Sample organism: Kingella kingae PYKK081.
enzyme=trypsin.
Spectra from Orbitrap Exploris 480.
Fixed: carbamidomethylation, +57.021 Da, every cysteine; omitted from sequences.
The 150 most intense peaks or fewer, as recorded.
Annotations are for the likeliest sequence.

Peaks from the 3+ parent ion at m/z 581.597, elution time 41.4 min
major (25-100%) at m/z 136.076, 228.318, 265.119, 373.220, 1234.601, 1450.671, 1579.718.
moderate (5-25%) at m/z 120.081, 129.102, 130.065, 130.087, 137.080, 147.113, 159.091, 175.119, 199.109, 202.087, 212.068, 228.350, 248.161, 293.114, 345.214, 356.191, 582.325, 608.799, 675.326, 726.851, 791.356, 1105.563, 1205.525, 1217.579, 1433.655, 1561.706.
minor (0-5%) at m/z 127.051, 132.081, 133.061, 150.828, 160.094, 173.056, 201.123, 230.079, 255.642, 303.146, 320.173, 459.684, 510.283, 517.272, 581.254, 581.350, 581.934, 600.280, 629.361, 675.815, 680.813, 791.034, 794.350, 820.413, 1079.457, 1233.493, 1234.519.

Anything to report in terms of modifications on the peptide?
No, nothing to report.

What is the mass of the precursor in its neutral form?
1741.769 Da, i.e. (m/z − 1.00728) × 3.

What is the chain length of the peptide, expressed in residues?
13 residues long.

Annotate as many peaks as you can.
mz,ion
175.119,y1 +R
373.220,y3 +PT
510.283,y4 +H
255.642,y4^2
820.413,y6 +YF
1105.563,y8 +RE
1234.601,y9 +E
675.326,y10^2 +D
1450.671,y11 +T
1579.718,y12 +E
293.114,b2 +YE
1233.493,b9
356.191,y3-17
320.173,y5-18^2
1217.579,y9-17
608.799,y9-18^2
1433.655,y11-17
1561.706,y12-18
265.119,a2
199.109,int(PT)
120.081,immonium F
136.076,immonium Y
137.080,immonium Y M+1

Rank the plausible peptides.
1) YETDEREYFHPTR, probability 99%

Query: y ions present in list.
y1, y3, y4, y6, y8, y9, y10, y11 and y12.

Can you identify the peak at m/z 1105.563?
m/z 1105.563 is assigned as y8, that is, the last 8 residues (REYFHPTR), charge 1+.

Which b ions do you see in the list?
b2 and b9.